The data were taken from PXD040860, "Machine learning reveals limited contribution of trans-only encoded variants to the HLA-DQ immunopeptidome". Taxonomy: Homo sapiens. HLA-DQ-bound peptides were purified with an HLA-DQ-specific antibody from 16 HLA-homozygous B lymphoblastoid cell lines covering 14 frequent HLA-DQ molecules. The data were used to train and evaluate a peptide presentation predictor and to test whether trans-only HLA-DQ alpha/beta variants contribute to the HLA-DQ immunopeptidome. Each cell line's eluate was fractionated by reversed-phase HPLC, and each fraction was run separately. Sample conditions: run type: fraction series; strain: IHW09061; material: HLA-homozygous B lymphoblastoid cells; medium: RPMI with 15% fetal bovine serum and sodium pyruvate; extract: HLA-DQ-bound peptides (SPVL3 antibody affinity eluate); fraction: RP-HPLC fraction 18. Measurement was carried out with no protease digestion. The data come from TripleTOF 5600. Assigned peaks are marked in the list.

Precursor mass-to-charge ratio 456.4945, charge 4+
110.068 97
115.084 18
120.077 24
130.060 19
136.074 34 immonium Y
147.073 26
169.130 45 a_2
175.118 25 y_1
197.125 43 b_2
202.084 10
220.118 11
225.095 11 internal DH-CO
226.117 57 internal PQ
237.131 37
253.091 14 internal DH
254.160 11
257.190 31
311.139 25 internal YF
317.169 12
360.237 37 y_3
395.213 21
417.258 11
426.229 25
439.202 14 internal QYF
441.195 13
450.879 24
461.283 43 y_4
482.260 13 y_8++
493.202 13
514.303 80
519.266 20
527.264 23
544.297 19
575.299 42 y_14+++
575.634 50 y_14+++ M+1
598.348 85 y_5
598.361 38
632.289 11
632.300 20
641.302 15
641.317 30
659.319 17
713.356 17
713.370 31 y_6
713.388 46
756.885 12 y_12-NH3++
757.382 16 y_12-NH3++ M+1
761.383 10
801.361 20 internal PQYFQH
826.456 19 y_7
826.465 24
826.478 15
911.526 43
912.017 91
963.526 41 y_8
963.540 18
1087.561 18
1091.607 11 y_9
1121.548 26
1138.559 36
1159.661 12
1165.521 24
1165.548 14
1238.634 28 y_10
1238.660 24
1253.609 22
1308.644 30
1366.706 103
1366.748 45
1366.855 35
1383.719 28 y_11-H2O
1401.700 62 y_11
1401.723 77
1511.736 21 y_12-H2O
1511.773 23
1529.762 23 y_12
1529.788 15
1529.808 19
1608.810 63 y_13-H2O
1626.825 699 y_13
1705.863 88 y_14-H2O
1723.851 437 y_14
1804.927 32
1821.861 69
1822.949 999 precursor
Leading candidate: VPPQYFQHLDHTGKR - 0.99
Error: +11.7 ppm
Matched intensity: 67%
Backbone bonds with an ion: 13 of 14